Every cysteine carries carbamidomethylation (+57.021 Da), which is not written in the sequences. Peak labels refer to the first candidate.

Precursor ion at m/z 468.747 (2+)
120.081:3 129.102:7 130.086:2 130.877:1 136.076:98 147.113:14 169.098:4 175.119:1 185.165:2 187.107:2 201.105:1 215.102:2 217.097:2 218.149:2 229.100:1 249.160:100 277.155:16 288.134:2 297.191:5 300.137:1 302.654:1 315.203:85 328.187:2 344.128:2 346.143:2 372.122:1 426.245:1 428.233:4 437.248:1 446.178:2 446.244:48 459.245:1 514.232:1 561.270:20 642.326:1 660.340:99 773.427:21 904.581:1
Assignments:
  147.113 y1
  218.149 y2
  315.203 y3
  446.244 y4
  561.270 y5
  660.340 y6
  773.427 y7
  277.155 b2
  129.102 y1-H2O
  130.086 y1-NH3
  297.191 y3-H2O
  428.233 y4-H2O
  642.326 y6-H2O
  249.160 a2
  169.098 int PA
  187.107 int VD-CO
  201.105 int MP-CO
  215.102 int VD
  229.100 int MP
  300.137 int MPA
  328.187 int IVD
  344.128 int DMP
  346.143 int VDM
  136.076 immonium Y
Assignment: YIVDMPAK
Conf.: 99%
Mods: none
Elemental formula: C43H69N9O12S
Monoisotopic mass: 935.4786 Da
Bonds covered: 7 of 7
Protein: Adenylyltransferase and sulfurtransferase MOCS3 isoform X1 (LOC113508935, A0A7E5X5B7)
Position in protein: 280-287
Organism: Trichoplusia ni
Neutral mass: 935.479 Da

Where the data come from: The study's record names Spodoptera frugiperda and Trichoplusia ni. The sample: strain: High Five; material: cells; extract: tryptic peptides, high pH reversed-phase prefractionated; method: MaxQuant Andromeda peak list, HCD FTMS. Proteolysis was carried out with trypsin. The peak lists were processed by MaxQuant, which moves fragments of known charge to their 1+ m/z.